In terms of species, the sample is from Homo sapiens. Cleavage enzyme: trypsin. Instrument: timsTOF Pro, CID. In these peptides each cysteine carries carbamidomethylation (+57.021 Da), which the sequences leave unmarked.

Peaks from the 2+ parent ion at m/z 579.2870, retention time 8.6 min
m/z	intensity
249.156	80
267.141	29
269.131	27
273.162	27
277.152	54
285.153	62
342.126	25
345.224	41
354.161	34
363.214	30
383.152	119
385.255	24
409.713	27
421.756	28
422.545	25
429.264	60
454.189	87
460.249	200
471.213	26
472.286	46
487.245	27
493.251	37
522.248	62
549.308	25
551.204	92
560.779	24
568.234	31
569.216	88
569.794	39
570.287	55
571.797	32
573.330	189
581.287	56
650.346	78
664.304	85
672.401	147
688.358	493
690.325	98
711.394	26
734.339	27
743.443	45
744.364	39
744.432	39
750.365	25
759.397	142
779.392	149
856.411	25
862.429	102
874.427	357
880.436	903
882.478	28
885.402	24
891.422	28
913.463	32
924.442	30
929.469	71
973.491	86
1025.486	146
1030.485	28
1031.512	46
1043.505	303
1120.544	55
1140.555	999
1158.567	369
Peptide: HFREQDGIR
Confidence: 0.30
Neutral mass: 1156.559 Da
Ion assignments:
- y3, 345.224
- y4, 460.249
- b4, 570.287
- y7-NH3, 856.411